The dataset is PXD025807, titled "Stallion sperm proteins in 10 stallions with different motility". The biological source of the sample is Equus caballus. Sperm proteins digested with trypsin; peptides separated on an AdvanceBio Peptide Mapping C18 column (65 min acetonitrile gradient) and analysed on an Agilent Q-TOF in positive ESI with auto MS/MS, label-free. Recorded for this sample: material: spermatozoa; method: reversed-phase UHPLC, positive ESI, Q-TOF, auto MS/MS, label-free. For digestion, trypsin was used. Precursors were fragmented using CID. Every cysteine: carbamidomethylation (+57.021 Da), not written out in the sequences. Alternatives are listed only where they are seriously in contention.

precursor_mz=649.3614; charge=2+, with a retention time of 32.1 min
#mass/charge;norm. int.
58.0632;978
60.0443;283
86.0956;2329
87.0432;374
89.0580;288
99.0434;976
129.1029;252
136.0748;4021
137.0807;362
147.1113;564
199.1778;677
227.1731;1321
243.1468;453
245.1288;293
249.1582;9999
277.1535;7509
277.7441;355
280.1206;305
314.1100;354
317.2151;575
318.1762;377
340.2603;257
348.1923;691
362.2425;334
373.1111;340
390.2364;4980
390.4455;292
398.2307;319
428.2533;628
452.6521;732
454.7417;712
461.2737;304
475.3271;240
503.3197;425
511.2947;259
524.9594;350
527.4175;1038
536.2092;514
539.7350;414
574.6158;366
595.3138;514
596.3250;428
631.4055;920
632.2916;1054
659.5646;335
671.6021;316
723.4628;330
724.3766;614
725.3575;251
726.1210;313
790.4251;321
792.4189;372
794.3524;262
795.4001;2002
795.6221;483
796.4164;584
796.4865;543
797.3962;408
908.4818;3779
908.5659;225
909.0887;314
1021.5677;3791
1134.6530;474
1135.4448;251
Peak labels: y1 (147.1113), y3 (317.2151), y5 (595.3138), y6 (724.3766), y7 (795.4001), y8 (908.4818), y8++ (454.7417), y9 (1021.5677), y9++ (511.2947), y10 (1134.6530), b2 (277.1535), b3 (390.2364), b4 (503.3197), y1-H2O (129.1029), a2 (249.1582), a3 (362.2425), a4 (475.3271), LI-CO internal (199.1778), LI internal (227.1731), L/I immonium (86.0956), Y immonium (136.0748)
Peptide call: YLILAEMFGLK
Confidence in the match: confident
Modified residues: none
Formula: C63H100N12O15S
Share of listed intensity explained: 70%
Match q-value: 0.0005
Residues whose order the peaks leave open: M7-F8, G9-L10